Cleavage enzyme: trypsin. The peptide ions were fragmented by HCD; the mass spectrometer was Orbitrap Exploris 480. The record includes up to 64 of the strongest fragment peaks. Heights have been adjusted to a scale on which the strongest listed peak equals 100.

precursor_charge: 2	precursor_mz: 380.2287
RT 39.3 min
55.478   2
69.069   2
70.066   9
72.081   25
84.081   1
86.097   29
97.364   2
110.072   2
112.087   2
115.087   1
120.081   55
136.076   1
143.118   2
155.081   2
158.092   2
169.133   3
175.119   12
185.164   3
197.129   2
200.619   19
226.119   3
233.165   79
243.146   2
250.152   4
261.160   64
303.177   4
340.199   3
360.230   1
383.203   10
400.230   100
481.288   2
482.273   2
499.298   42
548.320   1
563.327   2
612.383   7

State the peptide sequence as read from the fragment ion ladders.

Neutral mass 758.443 Da (precursor m/z 380.2287, 2+).

In the y series, reading runs from the C-terminus and begins at water plus a proton (19.018):
y1 175.119: +156.101 = R
y(n) 303.177: +128.058 = a gap consistent with Q, or A + G
y(n) 400.230: +97.053 = P
y(n) 499.298: +99.068 = V
y(n) 612.383: +113.085 = L/I
Gap between the last y ion and the whole peptide (MH+): 147.07 = F

b series (read from the N-terminus; start 1.007, a proton):
b2 261.160: +260.153 = a gap consistent with F + L/I
b3 360.230: +99.070 = V

Together the steps give FLVP(128.058 Da)R, with each open stretch written as its mass. Each L may be isoleucine.

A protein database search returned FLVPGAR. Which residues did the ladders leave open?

- GA: calculated 128.059, observed 128.058
Calculated mass 758.444 Da; observed 758.443 Da.

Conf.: 99%
Explained peaks: y1 (175.119), y3 (303.177), y4 (400.230), y4^2+ (200.619), y5 (499.298), y5^2+ (250.152), y6 (612.383), b2 (261.160), b3 (360.230), y1-NH3 (158.092), y4-NH3 (383.203), y5-NH3 (482.273), b2-H2O (243.146), a2 (233.165), internal PG (155.081), internal VP-CO (169.133), internal VP (197.129), internal PGA (226.119), Imm-P (70.066), Imm-V (72.081), Imm-L/I (86.097), Imm-R-NH3 (112.087), Imm-F (120.081)